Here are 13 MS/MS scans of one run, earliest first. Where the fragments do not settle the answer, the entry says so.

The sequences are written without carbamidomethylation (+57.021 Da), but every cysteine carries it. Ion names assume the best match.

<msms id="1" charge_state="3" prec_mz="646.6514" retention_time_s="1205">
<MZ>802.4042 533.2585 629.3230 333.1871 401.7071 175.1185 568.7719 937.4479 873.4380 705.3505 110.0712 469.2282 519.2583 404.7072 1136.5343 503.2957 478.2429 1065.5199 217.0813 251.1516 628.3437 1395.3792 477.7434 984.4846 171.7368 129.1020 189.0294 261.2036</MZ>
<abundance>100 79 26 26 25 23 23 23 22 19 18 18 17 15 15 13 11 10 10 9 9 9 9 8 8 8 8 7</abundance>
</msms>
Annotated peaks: 175.1185 y1 +R; 503.2957 y4 +LSQ; 705.3505 y6 +SD; 802.4042 y7 +P; 401.7071 y7^2+; 873.4380 y8 +A; 251.1516 b2 +HL; 404.7072 b7^2+; 937.4479 b8 +E; 469.2282 b8^2+; 1065.5199 b9 +Q; 533.2585 b9^2+; 1136.5343 b10 +A; 568.7719 b10^2+; 984.4846 y9-NH3; 110.0712 H immonium
Ranking: {"HLRDQSAEQAPSDLSQR": "very strong, 99%"}
Matched intensity: 74%; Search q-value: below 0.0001; From protein: Deubiquitinating protein VCPIP1 (Vcpip1, Q8CDG3)

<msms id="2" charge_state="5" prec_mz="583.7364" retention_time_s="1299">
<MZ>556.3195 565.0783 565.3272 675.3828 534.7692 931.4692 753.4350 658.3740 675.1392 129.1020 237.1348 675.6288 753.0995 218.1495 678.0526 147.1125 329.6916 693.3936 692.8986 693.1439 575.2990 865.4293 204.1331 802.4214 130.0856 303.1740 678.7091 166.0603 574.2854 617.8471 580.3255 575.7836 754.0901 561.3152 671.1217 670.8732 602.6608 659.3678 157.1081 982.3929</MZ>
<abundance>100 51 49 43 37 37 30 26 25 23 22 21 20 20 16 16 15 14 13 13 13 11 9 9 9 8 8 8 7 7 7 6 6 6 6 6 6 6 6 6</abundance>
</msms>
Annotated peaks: 147.1125 y1 +K; 218.1495 y2 +A; 658.3740 y6; 329.6916 y6^2+; 678.0526 b20^3+; 753.0995 b22^3+ +PK; 129.1020 y1-H2O; 130.0856 y1-NH3; 237.1348 b2-NH3; 580.3255 parent-NH3^5+; 753.4350 b22^3+ isotope
Ranking: {"RPAAATATARPSTLPARDVKPKPITEAK": "weak, 60%"}

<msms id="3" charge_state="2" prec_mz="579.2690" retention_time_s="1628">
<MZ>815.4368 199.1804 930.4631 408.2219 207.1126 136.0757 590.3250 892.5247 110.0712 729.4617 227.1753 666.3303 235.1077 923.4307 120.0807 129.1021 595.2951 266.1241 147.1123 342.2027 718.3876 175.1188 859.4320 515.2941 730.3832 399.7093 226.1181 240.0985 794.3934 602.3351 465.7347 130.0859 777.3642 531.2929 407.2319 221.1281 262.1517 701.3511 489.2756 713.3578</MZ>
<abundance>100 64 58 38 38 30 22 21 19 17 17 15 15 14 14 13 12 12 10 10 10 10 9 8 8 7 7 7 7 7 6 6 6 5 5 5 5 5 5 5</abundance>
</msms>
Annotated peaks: 147.1123 y1 +K; 407.2319 y3 +M(ox)L; 595.2951 y5 +GM; 666.3303 y6 +A; 794.3934 y7 +Q; 923.4307 y8 +E; 235.1077 b2 +AY; 129.1021 y1-H2O; 130.0859 y1-NH3; 531.2929 y5-CH4SO; 602.3351 y6-CH4SO; 777.3642 y7-NH3; 859.4320 y8-CH4SO; 207.1126 a2; 136.0757 Y immonium
Ranking: {"AYEQAGMM(ox)LK": "strong, 95%", "AYEQAGM(ox)MLK": "very weak, 5%"}
Matched intensity: 28%; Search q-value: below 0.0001
Looks chimeric with: LIDPQTQVSR (2+, m/z 578.82): 175.1188 y1; 227.1753 b2; 262.1517 y2; 342.2027 b3; 489.2756 y4; 590.3250 y5; 718.3876 y6; 815.4368 y7; 930.4631 y8

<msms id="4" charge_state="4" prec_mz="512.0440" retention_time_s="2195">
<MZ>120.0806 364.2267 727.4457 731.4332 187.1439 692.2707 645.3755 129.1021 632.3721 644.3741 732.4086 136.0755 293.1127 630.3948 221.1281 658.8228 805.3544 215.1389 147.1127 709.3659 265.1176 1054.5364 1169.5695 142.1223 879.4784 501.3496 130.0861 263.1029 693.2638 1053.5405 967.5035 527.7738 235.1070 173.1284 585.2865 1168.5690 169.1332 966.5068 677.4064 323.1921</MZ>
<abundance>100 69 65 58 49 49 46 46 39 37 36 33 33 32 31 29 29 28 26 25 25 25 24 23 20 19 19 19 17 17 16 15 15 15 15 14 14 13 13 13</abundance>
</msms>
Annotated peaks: 147.1127 y1 +K; 632.3721 y10^2+; 129.1021 y1-H2O; 130.0861 y1-NH3; 136.0755 Y immonium
Ranking: {"LATQLTGPVM(ox)PIRNVYKK": "weak, 60%"}

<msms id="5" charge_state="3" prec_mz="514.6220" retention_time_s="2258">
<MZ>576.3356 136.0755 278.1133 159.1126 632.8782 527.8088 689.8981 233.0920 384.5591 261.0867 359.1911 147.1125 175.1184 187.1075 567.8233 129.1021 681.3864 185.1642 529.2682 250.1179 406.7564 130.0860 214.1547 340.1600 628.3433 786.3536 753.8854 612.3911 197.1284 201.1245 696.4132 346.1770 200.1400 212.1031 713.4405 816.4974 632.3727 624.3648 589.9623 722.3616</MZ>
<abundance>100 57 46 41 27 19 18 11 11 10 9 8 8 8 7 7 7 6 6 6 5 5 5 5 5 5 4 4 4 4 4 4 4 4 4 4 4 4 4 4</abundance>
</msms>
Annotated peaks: 175.1184 y1 +R; 612.3911 y5; 713.4405 y6 +T; 406.7564 y7^2+ +V; 527.8088 y9^2+ +NQ; 576.3356 y10^2+ +P; 384.5591 y10^3+; 632.8782 y11^2+ +L; 689.8981 y12^2+ +N; 278.1133 b2 +YN; 696.4132 y6-NH3; 567.8233 y10-NH3^2+; 624.3648 y11-NH3^2+; 681.3864 y12-NH3^2+; 261.0867 b2-NH3; 250.1179 a2; 201.1245 int. VT; 212.1031 int. PN; 340.1600 int. PNQ; 136.0755 Y immonium
Ranking: {"YNLPNQVTPLARR": "very strong, 99%"}
Matched intensity: 70%; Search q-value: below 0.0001; From protein: Protein bassoon (Bsn, O88737)

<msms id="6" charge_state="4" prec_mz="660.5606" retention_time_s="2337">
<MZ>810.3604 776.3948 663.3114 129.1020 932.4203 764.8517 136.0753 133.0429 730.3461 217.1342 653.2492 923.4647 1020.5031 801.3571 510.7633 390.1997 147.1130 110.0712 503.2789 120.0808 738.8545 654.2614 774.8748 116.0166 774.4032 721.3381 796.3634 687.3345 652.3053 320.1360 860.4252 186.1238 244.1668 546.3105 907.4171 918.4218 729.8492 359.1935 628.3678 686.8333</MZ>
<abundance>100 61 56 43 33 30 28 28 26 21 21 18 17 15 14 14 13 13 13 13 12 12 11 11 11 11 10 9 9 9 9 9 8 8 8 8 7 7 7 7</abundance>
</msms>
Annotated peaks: 147.1130 y1 +K; 390.1997 y4 +GGE; 503.2789 y5 +L; 663.3114 y6 +C; 776.3948 y7 +I; 923.4647 y8 +F; 1020.5031 y9 +P; 510.7633 y9^2+; 186.1238 b2 +GK; 686.8333 b13^2+; 730.3461 b14^2+ +S; 810.3604 b15^2+ +C; 932.4203 b17^2+ +PF; 129.1020 y1-H2O; 721.3381 b14-H2O^2+; 801.3571 b15-H2O^2+; 120.0808 F immonium; 133.0429 C(cam) immonium; 687.3345 b13^2+ isotope
Ranking: {"GKGQENTGETRVDSCPFICLGGEK": "strong, 90%"}
Matched intensity: 66%; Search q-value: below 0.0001; From protein: Microtubule-associated protein (Map4, E9PZ43)

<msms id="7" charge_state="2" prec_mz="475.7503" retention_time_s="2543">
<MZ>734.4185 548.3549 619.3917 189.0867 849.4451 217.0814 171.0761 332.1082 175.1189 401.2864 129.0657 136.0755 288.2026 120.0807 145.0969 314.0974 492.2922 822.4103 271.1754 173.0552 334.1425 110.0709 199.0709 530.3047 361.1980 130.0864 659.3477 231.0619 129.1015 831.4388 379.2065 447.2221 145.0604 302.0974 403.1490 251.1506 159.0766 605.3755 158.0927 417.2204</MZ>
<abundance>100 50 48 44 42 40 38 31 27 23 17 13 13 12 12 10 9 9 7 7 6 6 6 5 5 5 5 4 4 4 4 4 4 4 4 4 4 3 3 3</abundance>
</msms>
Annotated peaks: 175.1189 y1 +R; 288.2026 y2 +L; 401.2864 y3 +I; 548.3549 y4 +F; 619.3917 y5 +A; 734.4185 y6 +D; 849.4451 y7 +D; 217.0814 b2 +TD; 332.1082 b3 +D; 403.1490 b4 +A; 158.0927 y1-NH3; 271.1754 y2-NH3; 831.4388 y7-H2O; 199.0709 b2-H2O; 314.0974 b3-H2O; 189.0867 a2; 231.0619 int. DD; 302.0974 int. DDA; 447.2221 int. DAFI; 120.0807 F immonium
Ranking: {"TDDAFILR": "very strong, 99%"}
Matched intensity: 75%; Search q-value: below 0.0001

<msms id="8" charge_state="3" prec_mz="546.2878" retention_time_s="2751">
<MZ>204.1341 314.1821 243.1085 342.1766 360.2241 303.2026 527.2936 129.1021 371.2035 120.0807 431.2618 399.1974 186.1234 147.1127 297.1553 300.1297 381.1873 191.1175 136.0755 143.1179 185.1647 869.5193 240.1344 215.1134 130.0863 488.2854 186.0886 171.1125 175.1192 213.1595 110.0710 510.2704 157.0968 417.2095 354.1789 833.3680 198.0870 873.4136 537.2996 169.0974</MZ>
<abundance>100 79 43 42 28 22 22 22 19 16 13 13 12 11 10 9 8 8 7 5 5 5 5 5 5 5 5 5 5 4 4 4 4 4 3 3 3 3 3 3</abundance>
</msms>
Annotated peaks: 147.1127 y1 +K; 204.1341 y2 +G; 186.1234 b2 +KG; 314.1821 b3 +Q; 129.1021 y1-H2O; 130.0863 y1-NH3; 169.0974 b2-NH3; 297.1553 b3-NH3; 342.1766 int. NNL; 110.0710 H immonium
Ranking: {"KGQKSNNLNTPNHGK": "strong, 90%"}
Matched intensity: 50%; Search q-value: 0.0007; From protein: Zinc finger protein 292 (Zfp292, Q9Z2U2)

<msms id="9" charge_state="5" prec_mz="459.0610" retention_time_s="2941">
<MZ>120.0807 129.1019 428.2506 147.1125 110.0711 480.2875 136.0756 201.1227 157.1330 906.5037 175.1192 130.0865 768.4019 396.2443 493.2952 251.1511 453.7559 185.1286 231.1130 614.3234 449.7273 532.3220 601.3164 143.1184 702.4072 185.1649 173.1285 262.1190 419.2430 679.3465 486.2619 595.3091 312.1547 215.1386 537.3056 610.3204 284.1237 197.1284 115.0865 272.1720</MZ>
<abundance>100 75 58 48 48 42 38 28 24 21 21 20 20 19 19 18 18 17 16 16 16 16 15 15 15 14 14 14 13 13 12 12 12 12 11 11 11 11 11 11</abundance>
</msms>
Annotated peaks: 147.1125 y1 +K; 428.2506 y4 +PPS; 396.2443 y7^2+ +HLL; 480.2875 y9^2+ +PA; 906.5037 b8; 453.7559 b8^2+; 610.3204 b11^2+ +PSE; 129.1019 y1-H2O; 130.0865 y1-NH3; 601.3164 b11-H2O^2+; 419.2430 int. LPAH; 532.3220 int. PAHLL; 595.3091 int. PSELPA; 110.0711 H immonium
Ranking: {"VKLEGHELPSELPAHLLPPSK": "strong, 90%"}
Matched intensity: 45%; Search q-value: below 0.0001; From protein: EH domain-containing protein 3 (Ehd3, Q9QXY6)

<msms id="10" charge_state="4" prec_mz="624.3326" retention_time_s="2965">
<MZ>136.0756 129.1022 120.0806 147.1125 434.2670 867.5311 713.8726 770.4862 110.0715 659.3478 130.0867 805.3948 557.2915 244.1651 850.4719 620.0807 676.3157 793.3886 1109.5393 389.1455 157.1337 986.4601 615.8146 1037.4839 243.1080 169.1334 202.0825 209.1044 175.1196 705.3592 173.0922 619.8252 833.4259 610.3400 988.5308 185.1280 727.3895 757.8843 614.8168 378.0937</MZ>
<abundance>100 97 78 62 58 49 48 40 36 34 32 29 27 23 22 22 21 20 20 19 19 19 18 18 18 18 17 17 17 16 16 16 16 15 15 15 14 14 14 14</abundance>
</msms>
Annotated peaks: 147.1125 y1 +K; 770.4862 y7; 867.5311 y8 +P; 434.2670 y8^2+; 850.4719 y14^2+; 610.3400 y15^3+ +E; 988.5308 y16^2+ +F; 659.3478 y16^3+; 243.1080 b2 +QN; 129.1022 y1-H2O; 130.0867 y1-NH3; 389.1455 b3-NH3; 805.3948 b12-H2O^2+; 1109.5393 b18-NH3^2+; 619.8252 parent-H2O^4+; 620.0807 parent-NH3^4+; 173.0922 int. AT; 120.0806 F immonium; 136.0756 Y immonium
Ranking: {"QNYLFEQYREQKPPATQLLK": "strong, 90%"}
Matched intensity: 64%; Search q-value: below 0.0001; From protein: Cysteine--tRNA ligase, cytoplasmic (Cars1, Q9ER72)

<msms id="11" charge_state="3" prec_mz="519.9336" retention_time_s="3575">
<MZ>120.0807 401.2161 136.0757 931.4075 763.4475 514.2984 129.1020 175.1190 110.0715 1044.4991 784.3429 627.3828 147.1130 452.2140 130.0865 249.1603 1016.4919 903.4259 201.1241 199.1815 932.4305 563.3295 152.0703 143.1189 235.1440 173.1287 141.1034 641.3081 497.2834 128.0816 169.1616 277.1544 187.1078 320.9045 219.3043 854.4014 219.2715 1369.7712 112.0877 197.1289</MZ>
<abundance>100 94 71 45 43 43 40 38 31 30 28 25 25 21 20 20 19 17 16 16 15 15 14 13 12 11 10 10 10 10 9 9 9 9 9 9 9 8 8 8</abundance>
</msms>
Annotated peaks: 175.1190 y1 +R; 401.2161 y3 +PE; 514.2984 y4 +I; 627.3828 y5 +I; 784.3429 b6; 931.4075 b7 +F; 1044.4991 b8 +I; 112.0877 R-NH3 immonium; 120.0807 F immonium; 136.0757 Y immonium
Ranking: {"YMREFGFIIPER": "strong, 90%"}
Matched intensity: 51%; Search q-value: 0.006; From protein: 5-oxoprolinase (Oplah, Q8K010)

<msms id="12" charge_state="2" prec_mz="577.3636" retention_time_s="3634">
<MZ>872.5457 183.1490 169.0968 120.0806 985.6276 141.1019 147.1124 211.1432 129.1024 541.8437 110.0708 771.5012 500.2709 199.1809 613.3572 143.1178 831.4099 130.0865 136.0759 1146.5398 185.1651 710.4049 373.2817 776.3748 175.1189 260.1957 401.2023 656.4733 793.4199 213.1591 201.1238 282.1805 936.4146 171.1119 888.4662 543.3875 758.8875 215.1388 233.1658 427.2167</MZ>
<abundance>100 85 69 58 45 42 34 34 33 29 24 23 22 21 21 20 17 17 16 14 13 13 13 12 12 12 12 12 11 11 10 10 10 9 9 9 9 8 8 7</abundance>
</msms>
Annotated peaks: 147.1124 y1 +K; 260.1957 y2 +I; 373.2817 y3 +I; 543.3875 y5 +AV; 656.4733 y6 +I; 771.5012 y7 +D; 872.5457 y8 +T; 985.6276 y9 +I; 541.8437 y10^2+ +P; 169.0968 b2 +AP; 282.1805 b3 +I; 129.1024 y1-H2O; 130.0865 y1-NH3; 141.1019 a2; 143.1178 int. AV-CO; 171.1119 int. AV; 183.1490 int. PI-CO; 185.1651 int. VI-CO; 211.1432 int. PI; 213.1591 int. VI; 215.1388 int. IT; 401.2023 int. TDIA; 427.2167 int. PITD
Ranking: {"APITDIAVIIK": "very strong, 99%"}
Matched intensity: 69%; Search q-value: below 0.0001; From protein: DENN domain-containing protein 4C (Dennd4c, A6H8H2)

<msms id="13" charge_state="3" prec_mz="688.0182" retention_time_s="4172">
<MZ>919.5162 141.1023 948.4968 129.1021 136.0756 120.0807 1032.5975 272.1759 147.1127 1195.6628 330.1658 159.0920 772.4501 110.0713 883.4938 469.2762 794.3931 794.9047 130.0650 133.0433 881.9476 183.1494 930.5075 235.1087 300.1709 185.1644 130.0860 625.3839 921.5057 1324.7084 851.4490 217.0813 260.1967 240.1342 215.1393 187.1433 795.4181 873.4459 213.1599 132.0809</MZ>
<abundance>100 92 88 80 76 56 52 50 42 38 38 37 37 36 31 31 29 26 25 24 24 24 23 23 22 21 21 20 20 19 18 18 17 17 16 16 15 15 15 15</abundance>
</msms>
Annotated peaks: 147.1127 y1 +K; 469.2762 y4 +PPQ; 625.3839 y5 +R; 772.4501 y6 +F; 919.5162 y7 +F; 1032.5975 y8 +I; 1195.6628 y9 +Y; 1324.7084 y10 +E; 794.9047 y12^2+ +YT; 881.9476 y14^2+ +SS; 300.1709 b2 +IW; 129.1021 y1-H2O; 130.0860 y1-NH3; 272.1759 a2; 120.0807 F immonium; 136.0756 Y immonium; 159.0920 W immonium
Ranking: {"IWSSYTEYIFFRPPQK": "very strong, 99%"}
Matched intensity: 53%; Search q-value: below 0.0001

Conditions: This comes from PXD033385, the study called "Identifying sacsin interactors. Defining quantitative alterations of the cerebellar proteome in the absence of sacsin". Organisms in this study: Homo sapiens and Mus musculus. Sample details: strain: C57BL/6; material: cerebellum; genotype: wild type; extract: whole tissue lysate (8 M urea); method: Orbitrap Exploris 480. Proteins were proteolysed with trypsin. Dissociation method: HCD.